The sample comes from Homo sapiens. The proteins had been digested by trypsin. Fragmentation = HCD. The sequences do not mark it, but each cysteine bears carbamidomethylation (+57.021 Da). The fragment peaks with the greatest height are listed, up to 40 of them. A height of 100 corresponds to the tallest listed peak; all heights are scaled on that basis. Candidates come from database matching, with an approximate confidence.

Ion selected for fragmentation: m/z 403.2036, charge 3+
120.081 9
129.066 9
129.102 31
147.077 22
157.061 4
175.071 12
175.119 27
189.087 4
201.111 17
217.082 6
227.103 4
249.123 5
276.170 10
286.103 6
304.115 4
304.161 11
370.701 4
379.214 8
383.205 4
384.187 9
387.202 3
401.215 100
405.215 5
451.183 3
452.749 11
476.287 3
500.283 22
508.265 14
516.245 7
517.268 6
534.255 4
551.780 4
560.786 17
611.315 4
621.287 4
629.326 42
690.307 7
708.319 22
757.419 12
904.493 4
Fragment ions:
175.119 → y1 +R
304.161 → y2 +E
401.215 → y3 +P
201.111 → y3 2+
500.283 → y4 +V
629.326 → y5 +E
757.419 → y6 +K
379.214 → y6 2+
904.493 → y7 +F
452.749 → y7 2+
517.268 → y8 2+ +E
560.786 → y9 2+ +S
175.071 → b2 +SS
304.115 → b3 +E
451.183 → b4 +F
708.319 → b6 +KE
383.205 → y3-H2O
384.187 → y3-NH3
611.315 → y5-H2O
370.701 → y6-NH3 2+
508.265 → y8-H2O 2+
551.780 → y9-H2O 2+
157.061 → b2-H2O
286.103 → b3-H2O
690.307 → b6-H2O
147.077 → a2
189.087 → internal SE-CO
217.082 → internal SE
227.103 → internal PE
276.170 → internal FK
387.202 → internal EFK-H2O
405.215 → internal EFK
534.255 → internal EFKE
120.081 → immonium F
Proposed peptide: SSEFKEVPER
Assignment confidence: 99%
Theoretical neutral mass: 1206.5881 Da; Precursor error: +0.7 ppm; Intensity explained: 88%; Bond coverage: 9 of 9; Source protein: Interferon regulatory factor 9 (IRF9, Q00978); Location: 91-100; Protein's organism: Homo sapiens; Precursor neutral mass: 1206.589 Da; Order not fixed by the main ion series: none